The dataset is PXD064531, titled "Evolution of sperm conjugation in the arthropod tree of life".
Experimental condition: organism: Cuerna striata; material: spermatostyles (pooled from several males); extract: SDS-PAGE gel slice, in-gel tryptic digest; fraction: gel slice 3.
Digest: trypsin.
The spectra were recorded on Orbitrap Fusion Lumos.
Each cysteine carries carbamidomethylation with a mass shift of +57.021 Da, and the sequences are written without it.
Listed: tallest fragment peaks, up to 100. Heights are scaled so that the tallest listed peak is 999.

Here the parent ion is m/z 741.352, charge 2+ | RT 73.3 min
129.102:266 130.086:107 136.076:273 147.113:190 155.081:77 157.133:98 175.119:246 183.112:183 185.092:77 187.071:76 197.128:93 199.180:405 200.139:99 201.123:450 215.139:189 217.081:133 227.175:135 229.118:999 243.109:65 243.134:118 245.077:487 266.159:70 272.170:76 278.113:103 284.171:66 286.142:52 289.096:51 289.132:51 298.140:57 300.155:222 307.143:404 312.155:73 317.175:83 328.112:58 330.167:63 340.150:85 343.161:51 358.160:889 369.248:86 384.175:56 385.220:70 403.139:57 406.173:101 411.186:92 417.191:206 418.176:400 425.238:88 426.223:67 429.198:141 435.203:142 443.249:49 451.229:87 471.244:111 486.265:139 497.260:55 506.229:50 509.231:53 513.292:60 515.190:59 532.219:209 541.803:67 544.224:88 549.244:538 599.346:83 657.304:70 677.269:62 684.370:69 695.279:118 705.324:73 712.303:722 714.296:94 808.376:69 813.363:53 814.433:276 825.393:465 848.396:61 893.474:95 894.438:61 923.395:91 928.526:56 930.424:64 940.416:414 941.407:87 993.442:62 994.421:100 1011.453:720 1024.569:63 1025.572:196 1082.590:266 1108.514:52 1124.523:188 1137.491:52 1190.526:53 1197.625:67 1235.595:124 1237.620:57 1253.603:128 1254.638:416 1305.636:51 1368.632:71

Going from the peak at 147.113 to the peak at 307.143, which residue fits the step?
Measured gap 160.030 versus residue mass 160.031: a match to cysteine (C) with carbamidomethylation.

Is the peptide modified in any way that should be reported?
No reportable modification.

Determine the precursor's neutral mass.
Taking the proton mass 1.00728 off the m/z and then multiplying by 2 gives 1480.689 Da.

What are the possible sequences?
LDELADIYNQCK (0.99)

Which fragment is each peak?
y1 +K 147.113
y2 +C 307.143
y3 +Q 435.203
y4 +N 549.244
y5 +Y 712.303
y6 +I 825.393
y7 +D 940.416
y8 +A 1011.453
y8^2+ 506.229
y9 +L 1124.523
b2 +LD 229.118
b3 +E 358.160
b4 +L 471.244
b6 +AD 657.304
y1-H2O 129.102
y1-NH3 130.086
y2-H2O 289.132
y3-H2O 417.191
y3-NH3 418.176
y4-NH3 532.219
y5-NH3 695.279
y6-NH3 808.376
y7-NH3 923.395
y8-H2O 993.442
y8-NH3 994.421
b3-H2O 340.150
a2 201.123
a3 330.167
a4 443.249
internal AD 187.071
internal EL-CO 215.139
internal DE-CO 217.081
internal NQ 243.109
internal EL 243.134
internal DE 245.077
internal YN 278.113
internal QC 289.096
internal LAD 300.155
internal NQC 403.139
internal YNQ 406.173
internal DELA 429.198
immonium Y 136.076

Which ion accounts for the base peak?
Peak m/z 229.118 -> b2: the first 2 residues (LD), charge 1+.

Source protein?
Uncharacterized protein (g.29255, A0A1B6FNW6, Cuerna arida), residues 526 to 537 (shared; other genes: 1).

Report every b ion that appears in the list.
b2, b3, b4 and b6.

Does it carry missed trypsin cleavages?
Zero missed sites.